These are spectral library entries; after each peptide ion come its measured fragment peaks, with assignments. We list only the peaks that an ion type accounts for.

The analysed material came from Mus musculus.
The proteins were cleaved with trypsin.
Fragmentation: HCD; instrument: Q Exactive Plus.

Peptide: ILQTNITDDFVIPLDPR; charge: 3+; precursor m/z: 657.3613
1161.570 / 3% [b10]; 1144.556 / 3% [b10-NH3]; 1014.512 / 5% [b9]; 710.421 / 8% [y6]; 683.412 / 5% [b6]
666.380 / 2% [b6-NH3]; 597.336 / 29% [y5]; 570.325 / 3% [b5]; 360.229 / 5% [int FVI]; 332.109 / 2% [int TDD]
329.184 / 2% [int TNI]; 326.173 / 9% [int PLD]; 299.172 / 10% [y5++]; 272.172 / 100% [y2]; 263.103 / 2% [int DF]
255.146 / 3% [y2-NH3]; 247.144 / 3% [int FV]; 235.107 / 2% [int DF-CO]; 227.176 / 8% [b2]; 219.150 / 2% [int FV-CO]
215.140 / 3% [int IT]; 211.144 / 3% [int IP]; 199.181 / 7% [a2]; 183.150 / 4% [int IP-CO]; 175.119 / 9% [y1]
Probability: 99%